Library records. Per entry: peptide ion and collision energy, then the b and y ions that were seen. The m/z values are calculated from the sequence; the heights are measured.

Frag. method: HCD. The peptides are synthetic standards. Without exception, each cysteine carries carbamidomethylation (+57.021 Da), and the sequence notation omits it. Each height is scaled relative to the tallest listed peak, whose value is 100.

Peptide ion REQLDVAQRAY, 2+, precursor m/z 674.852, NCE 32
642.321/100 [b5]
707.383/91 [y6]
548.797/54 [b9^2]
741.389/29 [b6]
812.426/24 [b7]
940.485/17 [b8]
584.315/15 [b10^2]
1063.553/13 [y9]
822.410/12 [y7]
1192.596/12 [y10]
182.081/11 [y1]
935.495/10 [y8]
286.151/7 [b2]
527.294/7 [b4]
608.315/6 [y5]
253.118/5 [y2]
537.278/5 [y4]
409.219/4 [y3]
414.210/4 [b3]
371.198/3 [b6^2]
406.717/3 [b7^2]

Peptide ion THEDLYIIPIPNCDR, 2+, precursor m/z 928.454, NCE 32
871.409/100 [y7]
984.493/43 [y8]
759.331/36 [b6]
239.114/35 [b2]
1097.577/34 [y9]
1260.641/34 [y10]
483.183/27 [b4]
872.415/27 [b7]
596.267/25 [b5]
661.272/24 [y5]
1617.794/20 [y13]
368.156/15 [b3]
1488.752/15 [y12]
985.499/12 [b8]
175.119/11 [y1]
1373.725/10 [y11]
774.356/2 [y6]

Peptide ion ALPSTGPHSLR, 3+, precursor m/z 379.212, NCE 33
427.728/100 [y8^2]
333.688/82 [y6^2]
666.368/81 [y6]
854.448/74 [y8]
375.235/68 [y3]
305.177/65 [y5^2]
384.212/64 [y7^2]
767.416/55 [y7]
609.347/51 [y5]
175.119/42 [y1]
512.294/42 [y4]
185.128/35 [b2]
256.651/31 [y4^2]
476.254/27 [y9^2]
288.203/15 [y2]

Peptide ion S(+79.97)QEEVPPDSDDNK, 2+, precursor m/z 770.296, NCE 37
887.374/100 [y8]
790.321/17 [y7]
578.242/9 [y5]
425.107/7 [b3]
296.064/6 [b2]
986.443/6 [y9]
261.156/4 [y2]
693.269/4 [y6]
444.191/3 [y8^2]
147.113/2 [y1]
376.183/2 [y3]
491.210/2 [y4]
554.149/2 [b4]
1115.485/2 [y10]
1244.528/2 [y11]

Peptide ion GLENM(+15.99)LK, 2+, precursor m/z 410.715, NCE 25
650.318/100 [y5]
171.113/32 [b2]
521.275/25 [y4]
382.205/7 [y6^2]
147.113/5 [y1]
260.197/4 [y2]
407.232/4 [y3]
300.155/1 [b3]

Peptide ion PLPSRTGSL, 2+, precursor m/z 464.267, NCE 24
717.389/100 [y7]
211.144/38 [b2]
359.198/28 [y7^2]
415.740/3 [y8^2]
830.473/3 [y8]
620.336/2 [y6]
398.719/1 [b8^2]

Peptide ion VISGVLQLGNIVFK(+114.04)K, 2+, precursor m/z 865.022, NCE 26
919.536/100 [y7]
758.946/76 [y13^2]
1273.763/75 [y10]
1032.620/62 [y8]
1160.679/58 [y9]
456.282/56 [b5]
536.319/39 [y3]
810.508/31 [b8]
697.424/26 [b7]
389.251/25 [y2]
569.366/20 [b6]
1516.885/20 [y13]
357.213/19 [b4]
635.388/19 [y4]
862.515/18 [y6]
1094.657/18 [b11]
147.113/17 [y1]
213.160/13 [b2]
637.385/10 [y10^2]
715.430/8 [y12^2]
867.530/8 [b9]

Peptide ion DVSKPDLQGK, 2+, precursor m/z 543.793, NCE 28
657.357/100 [y6]
872.484/42 [y8]
436.745/27 [y8^2]
215.103/17 [b2]
204.134/15 [y2]
445.277/10 [y4]
486.280/10 [y9^2]
642.309/9 [b6]
785.452/8 [y7]
302.135/6 [b3]
393.229/6 [y7^2]
147.113/5 [y1]
883.452/5 [b8]
332.193/3 [y3]
755.393/3 [b7]
329.182/2 [y6^2]
430.230/2 [b4]
560.304/2 [y5]
940.473/2 [b9]

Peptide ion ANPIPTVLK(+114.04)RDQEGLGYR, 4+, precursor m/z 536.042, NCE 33
873.468/100 [y14^2]
873.979/87 [b15^2]
582.648/41 [y14^3]
582.988/38 [b15^3]
824.942/18 [y13^2]
724.884/17 [y11^2]
774.418/16 [y12^2]
186.087/14 [b2]
668.342/11 [y10^2]
565.309/8 [y5]
395.204/7 [y3]
547.273/4 [y9^2]
175.119/3 [y1]
508.288/3 [y4]
822.410/3 [y7]
694.352/2 [y6]
930.010/2 [y15^2]
283.140/1 [b3]
483.592/1 [y11^3]
545.293/1 [b14^3]
620.343/1 [y15^3]

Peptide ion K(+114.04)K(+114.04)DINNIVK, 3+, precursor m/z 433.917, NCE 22
587.351/100 [y5]
473.308/37 [y4]
147.113/31 [y1]
600.310/30 [b3]
246.181/26 [y2]
357.201/20 [b4^2]
471.244/20 [b6^2]
527.786/19 [b7^2]
815.462/18 [y7]
700.435/16 [y6]
414.222/15 [b5^2]
300.659/14 [b3^2]
485.283/14 [b2]
359.265/13 [y3]
350.721/12 [y6^2]
243.145/10 [b2^2]
529.304/9 [y8^2]
577.320/9 [b8^2]
713.394/9 [b4]
294.179/6 [y5^2]
941.480/5 [b6]
408.235/4 [y7^2]
827.437/3 [b5]
1054.564/2 [b7]
237.158/1 [y4^2]

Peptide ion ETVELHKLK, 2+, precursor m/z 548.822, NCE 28
767.477/100 [y6]
866.546/80 [y7]
525.351/75 [y4]
147.113/64 [y1]
638.435/59 [y5]
433.777/52 [y7^2]
484.300/41 [y8^2]
950.531/41 [b8]
388.292/27 [y3]
231.098/25 [b2]
260.197/25 [y2]
459.209/23 [b4]
475.769/20 [b8^2]
837.446/20 [b7]
709.352/11 [b6]
330.166/9 [b3]

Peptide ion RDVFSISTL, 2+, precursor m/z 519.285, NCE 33
605.304/100 [b5]
718.388/76 [b6]
805.420/48 [b7]
233.150/46 [y2]
132.102/34 [y1]
518.272/30 [b4]
906.468/25 [b8]
371.204/9 [b3]
303.156/8 [b5^2]
320.182/7 [y3]
272.135/5 [b2]
403.214/4 [b7^2]

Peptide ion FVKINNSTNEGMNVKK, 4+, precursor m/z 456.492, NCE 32
676.381/100 [y6]
488.319/83 [y4]
147.113/67 [y1]
275.208/55 [y2]
460.237/41 [y8^2]
805.424/40 [y7]
247.144/37 [b2]
510.761/33 [y9^2]
619.360/28 [y5]
338.694/27 [y6^2]
919.467/27 [y8]
374.276/25 [y3]
554.277/21 [y10^2]
602.366/21 [b5]
526.275/18 [y14^3]
668.320/15 [y12^2]
716.409/15 [b6]
724.862/11 [y13^2]
310.183/10 [y5^2]
403.215/10 [y7^2]
358.708/9 [b6^2]
244.663/8 [y4^2]
559.298/8 [y15^3]
1107.546/6 [y10]
375.239/5 [b3]
509.769/5 [b9^2]
1020.514/4 [y9]